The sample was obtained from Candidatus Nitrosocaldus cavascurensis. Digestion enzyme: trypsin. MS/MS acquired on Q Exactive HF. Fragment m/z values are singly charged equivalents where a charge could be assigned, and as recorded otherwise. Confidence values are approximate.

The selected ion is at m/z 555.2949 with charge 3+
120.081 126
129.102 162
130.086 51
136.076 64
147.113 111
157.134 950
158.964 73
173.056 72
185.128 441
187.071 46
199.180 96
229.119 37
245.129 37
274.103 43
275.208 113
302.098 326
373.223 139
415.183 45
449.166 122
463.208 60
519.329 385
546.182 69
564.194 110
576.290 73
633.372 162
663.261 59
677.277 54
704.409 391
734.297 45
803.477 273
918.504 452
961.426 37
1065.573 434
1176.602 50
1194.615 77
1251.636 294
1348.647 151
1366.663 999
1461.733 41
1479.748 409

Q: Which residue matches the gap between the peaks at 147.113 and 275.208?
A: The gap amounts to 128.095; the matching residue is lysine (K) at residue mass 128.095.

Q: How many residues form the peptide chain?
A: It contains 15 residues.

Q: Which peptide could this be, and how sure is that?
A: ALIN[Deamidated]GEFDVANPFKK 0.95

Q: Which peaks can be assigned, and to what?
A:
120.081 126 immonium F
129.102 162 y1-18
130.086 51 y1-17
136.076 64 unassigned
147.113 111 y1
157.134 950 a2
158.964 73 unassigned
173.056 72 int. N[Deamidated]G
185.128 441 b2
187.071 46 int. GE
199.180 96 unassigned
229.119 37 int. IN[Deamidated]
245.129 37 int. PF
274.103 43 unassigned
275.208 113 y2
302.098 326 int. N[Deamidated]GE
373.223 139 int. PFK
415.183 45 int. IN[Deamidated]GE
449.166 122 int. N[Deamidated]GEF
463.208 60 unassigned
519.329 385 y4
546.182 69 unassigned
564.194 110 unassigned
576.290 73 unassigned
633.372 162 y5
663.261 59 unassigned
677.277 54 unassigned
704.409 391 y6
734.297 45 unassigned
803.477 273 y7
918.504 452 y8
961.426 37 unassigned
1065.573 434 y9
1176.602 50 y10-18
1194.615 77 y10
1251.636 294 y11
1348.647 151 y12-18
1366.663 999 y12
1461.733 41 y13-18
1479.748 409 y13

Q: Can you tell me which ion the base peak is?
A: For m/z 1366.663, the assignment is y12: the last 12 residues (NGEFDVANPFKK), charge 1+.